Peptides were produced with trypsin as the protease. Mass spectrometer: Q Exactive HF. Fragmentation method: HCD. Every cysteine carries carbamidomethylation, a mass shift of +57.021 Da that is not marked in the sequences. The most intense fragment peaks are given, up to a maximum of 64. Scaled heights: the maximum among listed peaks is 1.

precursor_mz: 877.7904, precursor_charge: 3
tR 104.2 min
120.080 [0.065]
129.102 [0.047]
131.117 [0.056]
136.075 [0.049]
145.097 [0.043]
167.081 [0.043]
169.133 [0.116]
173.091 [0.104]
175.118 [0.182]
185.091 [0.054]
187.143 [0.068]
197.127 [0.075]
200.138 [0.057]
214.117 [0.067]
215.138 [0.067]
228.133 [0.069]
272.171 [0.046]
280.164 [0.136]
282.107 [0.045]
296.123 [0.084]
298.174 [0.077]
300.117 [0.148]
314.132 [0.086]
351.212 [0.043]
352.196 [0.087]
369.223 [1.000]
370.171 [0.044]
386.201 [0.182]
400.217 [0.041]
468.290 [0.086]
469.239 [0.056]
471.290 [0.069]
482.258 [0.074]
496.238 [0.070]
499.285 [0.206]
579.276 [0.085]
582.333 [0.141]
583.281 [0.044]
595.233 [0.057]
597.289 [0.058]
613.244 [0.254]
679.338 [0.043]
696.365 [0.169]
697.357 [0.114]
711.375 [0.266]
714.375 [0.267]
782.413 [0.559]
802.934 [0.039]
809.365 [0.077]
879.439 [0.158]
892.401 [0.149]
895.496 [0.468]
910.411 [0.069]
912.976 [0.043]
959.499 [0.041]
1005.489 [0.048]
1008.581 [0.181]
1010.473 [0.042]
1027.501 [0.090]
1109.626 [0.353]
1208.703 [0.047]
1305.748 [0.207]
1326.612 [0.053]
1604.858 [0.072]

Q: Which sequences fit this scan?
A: TAVNISQPSEPSDPVTILAENVPPR - 99%

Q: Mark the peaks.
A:
* 145.097 = a2
* 167.081 = int(PS-18)
* 169.133 = int(PV-28)
* 173.091 = b2
* 175.118 = y1
* 185.091 = int(PS)
* 187.143 = int(TI-28)
* 197.127 = int(PV)
* 200.138 = int(NI-28)
* 214.117 = int(VN)
* 215.138 = int(TI)
* 228.133 = int(NI)
* 272.171 = y2
* 280.164 = int(PVT-18)
* 282.107 = int(PSD-18)
* 296.123 = int(PSE-18)
* 298.174 = int(PVT)
* 300.117 = int(PSD)
* 314.132 = int(PSE)
* 351.212 = y3-18
* 352.196 = y3-17
* 369.223 = y3
* 386.201 = b4
* 468.290 = y4
* 471.290 = a5
* 482.258 = b5-17
* 496.238 = int(PSDPV)
* 499.285 = b5
* 582.333 = y5
* 597.289 = int(PSDPVT)
* 613.244 = int(PSEPSD)
* 696.365 = b7-18
* 711.375 = y6
* 714.375 = b7
* 782.413 = y7
* 802.934 = y15(2+)
* 895.496 = y8
* 959.499 = y18(2+)
* 1008.581 = y9
* 1010.473 = b10-17
* 1027.501 = b10
* 1109.626 = y10
* 1208.703 = y11
* 1305.748 = y12
* 1326.612 = b13
* 1604.858 = y15

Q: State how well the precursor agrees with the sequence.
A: That is an error of -2.2 ppm, since the calculated m/z is 877.7923.

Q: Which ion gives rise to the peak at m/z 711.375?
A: Identity of m/z 711.375: y6 - the last 6 residues (ENVPPR), charge 1+.

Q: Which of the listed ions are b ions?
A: b2, b4, b5, b7, b10 and b13.